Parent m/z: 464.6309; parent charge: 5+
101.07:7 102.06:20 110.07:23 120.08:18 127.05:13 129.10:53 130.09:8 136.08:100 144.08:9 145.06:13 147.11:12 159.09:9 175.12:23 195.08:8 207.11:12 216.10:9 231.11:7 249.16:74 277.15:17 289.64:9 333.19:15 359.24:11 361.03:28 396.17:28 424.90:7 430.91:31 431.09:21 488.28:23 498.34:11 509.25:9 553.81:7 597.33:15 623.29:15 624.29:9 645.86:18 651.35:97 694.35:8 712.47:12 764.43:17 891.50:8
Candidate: EFHLNESGDPSSKSTEIKWK (confidence 90%)
Intensity explained: 35% | Cleavages seen: 6 of 19 | From protein: Protein SET (SET, Q01105) | Residues: 155-174 | Protein's organism: Homo sapiens | Observed mass: 2318.118 Da | Order not shown by the fragments: E1-D9, S12-K13, S14-K18
Peak assignments:
129.10 y1-18
430.91 y11^3
396.17 b3-18
110.07 Imm-H
102.06 a1
120.08 Imm-F
645.86 y11^2
597.33 y10^2
333.19 y2
623.29 b5-18
147.11 y1
509.25 b4-18
159.09 Imm-W
891.50 y7
130.09 y1-17
553.81 y9^2

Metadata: Organism of origin: Homo sapiens. Conditions of this sample: material: colon tissue; method: LC-MS/MS, Q Exactive HF. Enzymatic digestion was performed using trypsin. The spectra were recorded with HCD fragmentation.